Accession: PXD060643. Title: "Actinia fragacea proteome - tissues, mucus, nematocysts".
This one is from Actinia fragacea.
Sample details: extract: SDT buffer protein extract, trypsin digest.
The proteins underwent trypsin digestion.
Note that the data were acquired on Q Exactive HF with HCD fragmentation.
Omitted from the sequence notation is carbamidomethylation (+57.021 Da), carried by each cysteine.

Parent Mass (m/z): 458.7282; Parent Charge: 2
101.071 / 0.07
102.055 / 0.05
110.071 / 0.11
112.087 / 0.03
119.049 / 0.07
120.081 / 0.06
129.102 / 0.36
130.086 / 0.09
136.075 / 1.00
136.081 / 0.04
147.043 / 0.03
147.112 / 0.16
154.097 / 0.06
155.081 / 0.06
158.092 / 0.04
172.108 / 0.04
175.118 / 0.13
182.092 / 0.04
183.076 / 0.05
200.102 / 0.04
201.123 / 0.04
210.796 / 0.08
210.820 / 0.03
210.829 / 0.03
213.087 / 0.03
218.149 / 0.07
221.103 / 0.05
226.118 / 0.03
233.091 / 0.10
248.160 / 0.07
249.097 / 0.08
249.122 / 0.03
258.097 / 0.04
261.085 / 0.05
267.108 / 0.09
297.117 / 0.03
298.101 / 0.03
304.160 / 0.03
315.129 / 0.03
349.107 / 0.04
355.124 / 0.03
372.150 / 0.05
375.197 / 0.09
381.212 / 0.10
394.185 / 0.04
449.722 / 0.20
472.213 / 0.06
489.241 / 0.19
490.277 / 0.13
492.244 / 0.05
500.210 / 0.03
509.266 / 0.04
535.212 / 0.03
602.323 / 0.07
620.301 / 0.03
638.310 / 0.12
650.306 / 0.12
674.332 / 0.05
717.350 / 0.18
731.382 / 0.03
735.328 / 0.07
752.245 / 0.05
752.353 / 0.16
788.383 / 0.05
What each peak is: {"a(1)": 101.07, "E immonium": 102.06, "R-NH3 immonium": 112.09, "y(1)-NH3": 158.09, "a(2)": 172.11, "y(1)": 175.12, "b(2)-H2O": 182.09, "b(2)-NH3": 183.08, "b(2)": 200.10, "b(3)-H2O": 297.12, "b(3)-NH3": 298.10, "y(2)": 304.16, "b(3)": 315.13, "y(3)": 375.20, "precursor-H2O^2": 449.72, "y(4)-NH3": 472.21, "y(4)": 489.24, "y(5)": 602.32, "y(6)": 717.35, "y(7)": 788.38}
Proposed sequence: QADLNAER (firm)
Modifications: none | Matched intensity: 26% | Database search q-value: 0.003 | Observed mass: 915.442 Da | Residues whose order the peaks leave open: none